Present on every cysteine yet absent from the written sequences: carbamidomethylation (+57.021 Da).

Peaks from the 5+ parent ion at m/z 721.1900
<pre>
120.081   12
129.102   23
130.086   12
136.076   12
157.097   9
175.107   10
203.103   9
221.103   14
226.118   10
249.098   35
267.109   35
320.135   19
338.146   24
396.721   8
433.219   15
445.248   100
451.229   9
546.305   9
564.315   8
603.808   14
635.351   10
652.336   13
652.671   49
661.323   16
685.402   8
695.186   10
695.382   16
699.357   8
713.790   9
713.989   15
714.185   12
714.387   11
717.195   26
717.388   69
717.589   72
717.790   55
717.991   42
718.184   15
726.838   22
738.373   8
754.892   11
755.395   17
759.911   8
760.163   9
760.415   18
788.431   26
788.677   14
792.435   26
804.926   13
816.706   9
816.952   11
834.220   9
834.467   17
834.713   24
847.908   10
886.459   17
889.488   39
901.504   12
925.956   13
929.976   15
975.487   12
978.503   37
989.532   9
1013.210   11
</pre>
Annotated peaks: 695.382 -> y31^5, 267.109 -> b2, 338.146 -> b3, 451.229 -> b4, 226.118 -> b4^2, 564.315 -> b5, 635.351 -> b6, 760.415 -> y6-H2O, 249.098 -> b2-H2O, 320.135 -> b3-H2O, 433.219 -> b4-H2O, 546.305 -> b5-H2O, 717.589 -> p-H2O^5, 136.076 -> Imm-Y, 717.790 -> p-H2O^5 13C, 717.991 -> p-H2O^5 13C2
Peptide: EHALLAYTLGVKQLIVGVNKM[+15.9949]DSTEPPYSQKR (confidence 60%)
Observed mass: 3600.914 Da

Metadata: Organism of origin: Homo sapiens. Digestion enzyme: trypsin. The technique used to fragment the peptides was HCD.